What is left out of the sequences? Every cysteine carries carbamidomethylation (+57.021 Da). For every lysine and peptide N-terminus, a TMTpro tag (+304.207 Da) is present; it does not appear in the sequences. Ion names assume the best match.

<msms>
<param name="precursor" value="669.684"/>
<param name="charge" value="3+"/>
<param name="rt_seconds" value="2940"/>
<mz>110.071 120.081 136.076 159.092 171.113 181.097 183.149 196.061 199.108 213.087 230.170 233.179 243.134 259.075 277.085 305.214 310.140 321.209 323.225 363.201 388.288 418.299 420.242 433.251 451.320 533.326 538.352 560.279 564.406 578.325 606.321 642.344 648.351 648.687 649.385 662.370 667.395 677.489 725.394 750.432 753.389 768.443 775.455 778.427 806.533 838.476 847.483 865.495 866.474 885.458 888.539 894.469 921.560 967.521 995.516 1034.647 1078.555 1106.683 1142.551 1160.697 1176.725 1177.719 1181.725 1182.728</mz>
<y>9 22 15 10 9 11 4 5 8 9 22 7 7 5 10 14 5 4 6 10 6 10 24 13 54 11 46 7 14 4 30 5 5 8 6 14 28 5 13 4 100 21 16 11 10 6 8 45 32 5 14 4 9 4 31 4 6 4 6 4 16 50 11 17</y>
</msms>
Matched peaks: b3 (753.389); y1 (451.320); y2 (538.352); y5 (865.495); b4 (866.474); b5 (995.516); b2 (606.321); y3 (667.395); b1 (420.242); imm. F (120.081); y4 (768.443); tag ion (305.214); a3 (725.394); y5^2 (433.251); int(PT-18) (181.097); int(EM[+15.9949]) (277.085); imm. W (159.092); int(PT-28) (171.113); int(PT) (199.108); y5-18 (847.483); precursor-64^3+i (648.687); int(IE) (243.134); a4 (838.476); b6-64 (1078.555); y3-18 (649.385); b6 (1142.551); int(EM[+15.9949]-18) (259.075); precursor-64^3 (648.351); a2 (578.325); y4-18 (750.432); a5 (967.521)
Candidate: DWFIEM[+15.9949]PTESK
Assignment confidence: almost certain
Modifications: oxidation on M6 | Chemical formula: C79[13C]14H141N15[15N]4O27S | Calculated mass: 2006.0316 Da | Explained intensity: 63% | Cleavages seen: 10 of 10 | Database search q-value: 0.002 | Precursor neutral mass: 2006.030 Da | Residues the ladder does not order: none

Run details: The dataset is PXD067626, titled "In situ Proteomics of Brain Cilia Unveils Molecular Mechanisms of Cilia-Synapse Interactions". The sample analysed here came from Mus musculus. Sample details: extract: streptavidin-enriched biotinylated proteins; fraction: fraction 5. Digestion of the proteins employed trypsin. Fragmentation mode: HCD.